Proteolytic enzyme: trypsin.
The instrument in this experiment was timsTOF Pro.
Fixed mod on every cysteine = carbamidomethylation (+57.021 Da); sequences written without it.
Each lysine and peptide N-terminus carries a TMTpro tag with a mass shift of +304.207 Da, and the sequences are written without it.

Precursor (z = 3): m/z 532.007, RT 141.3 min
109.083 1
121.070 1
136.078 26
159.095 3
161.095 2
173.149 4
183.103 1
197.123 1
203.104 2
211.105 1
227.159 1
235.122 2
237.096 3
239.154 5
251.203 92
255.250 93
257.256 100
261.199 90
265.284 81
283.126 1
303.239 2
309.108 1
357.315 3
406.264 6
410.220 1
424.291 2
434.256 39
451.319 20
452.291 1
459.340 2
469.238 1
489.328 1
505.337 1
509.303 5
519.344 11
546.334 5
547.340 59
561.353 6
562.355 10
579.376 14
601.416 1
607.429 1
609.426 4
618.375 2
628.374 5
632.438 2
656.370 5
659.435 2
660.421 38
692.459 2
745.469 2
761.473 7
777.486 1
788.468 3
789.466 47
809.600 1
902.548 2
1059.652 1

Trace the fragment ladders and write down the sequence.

Taking the precursor at m/z 532.007 with its charge of 3+, we get a neutral mass of 1592.999 Da.

The y ladder begins at 19.018 (water plus a proton) and is read from the C-terminus:
y1 451.319: +432.301 = K(+304.21)
y2 579.376: +128.057 = Q
y3 692.459: +113.083 = L/I
Gap between the last y ion and the whole peptide (MH+): 901.55 = a gap, not read here

Stepping through the b ions from the N-terminus, beginning from a proton (1.007):
b1 434.256: +433.249 = E with the terminal +304.21
b2 547.340: +113.084 = L/I
b3 660.421: +113.081 = L/I
b4 789.466: +129.045 = E
b5 902.548: +113.082 = L/I
How far from the last b ion to MH+ minus water? 673.45 = a gap, not read here

The peptide assignment is EIIELLQK, for which the calculated mass is 1593.000 Da. The masses do not tell L from I, so that choice is not read from the ladders.

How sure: secure
Fragment assignments: 406.26 is a1; 434.26 is b1; 451.32 is y1; 519.34 is a2; 547.34 is b2; 562.36 is y2-NH3; 579.38 is y2; 660.42 is b3; 692.46 is y3; 761.47 is a4; 789.47 is b4; 902.55 is b5